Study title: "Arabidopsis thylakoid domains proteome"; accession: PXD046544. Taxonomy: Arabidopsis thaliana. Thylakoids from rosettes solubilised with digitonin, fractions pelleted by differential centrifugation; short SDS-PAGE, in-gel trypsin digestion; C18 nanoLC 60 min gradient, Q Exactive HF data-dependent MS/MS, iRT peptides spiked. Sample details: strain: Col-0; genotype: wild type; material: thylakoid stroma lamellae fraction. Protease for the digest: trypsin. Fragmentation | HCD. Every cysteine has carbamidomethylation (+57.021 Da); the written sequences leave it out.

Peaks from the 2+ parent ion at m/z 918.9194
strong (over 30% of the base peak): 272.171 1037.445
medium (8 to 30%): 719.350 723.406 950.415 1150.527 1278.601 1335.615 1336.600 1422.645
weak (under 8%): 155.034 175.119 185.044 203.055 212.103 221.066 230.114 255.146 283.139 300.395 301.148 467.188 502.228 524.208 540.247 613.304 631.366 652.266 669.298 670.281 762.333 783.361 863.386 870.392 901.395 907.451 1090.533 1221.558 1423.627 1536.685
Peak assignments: 175.119 [y1] | 272.171 [y2] | 762.333 [y7] | 863.386 [y8] | 950.415 [y9] | 1037.445 [y10] | 1150.527 [y11] | 1221.558 [y12] | 1278.601 [y13] | 1335.615 [y14] | 1422.645 [y15] | 1536.685 [y16] | 230.114 [b3] | 301.148 [b4] | 502.228 [b6] | 255.146 [y2-NH3] | 212.103 [b3-H2O] | 283.139 [b4-H2O] | 669.298 [b9-H2O] | 670.281 [b9-NH3] | 783.361 [b10-NH3] | 870.392 [b11-NH3]
Candidates, best first:
#1 GATANSGGAISSTSSNSDPR (high)
Modified residues: none
Theoretical neutral mass: 1835.8246 Da
Precursor mass error: -0.2 ppm
Share of listed intensity explained: 74%
Protein's organism: Arabidopsis thaliana
Neutral mass: 1835.824 Da
Peptide ends: one end was not made by the enzyme
Residues whose order the peaks leave open: G1-T3, S14-D18